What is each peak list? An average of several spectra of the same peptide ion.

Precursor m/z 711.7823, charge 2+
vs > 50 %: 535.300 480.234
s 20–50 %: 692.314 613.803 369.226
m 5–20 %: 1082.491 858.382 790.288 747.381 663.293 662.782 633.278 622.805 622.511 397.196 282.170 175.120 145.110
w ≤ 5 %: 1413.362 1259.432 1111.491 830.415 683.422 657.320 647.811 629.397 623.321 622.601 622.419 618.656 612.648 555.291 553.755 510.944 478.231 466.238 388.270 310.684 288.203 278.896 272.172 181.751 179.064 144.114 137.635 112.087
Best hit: (itraq4)-HDT(ph)PDPS(ph)PPR [99%]
Calculated monoisotopic mass: 1421.5500 Da
Bond coverage: 6 of 9
Stretches of unproven order: T3-D5, P6-S7
Peak annotations: 175.120 -> y1 +R, 272.172 -> y2 +P, 369.226 -> y3 +P, 633.278 -> y5 +PS(ph), 282.170 -> b1 +(itraq4)-H, 397.196 -> b2 +D, 790.288 -> b5 +T(ph)PD, 535.300 -> y5-H3PO4, 747.381 -> y7-H3PO4, 480.234 -> b3-H3PO4, 692.314 -> b5-H3PO4, 112.087 -> imm. R-NH3, 145.110 -> cleaved tag

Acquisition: Sample: Mus musculus. Ion dissociation was performed by HCD.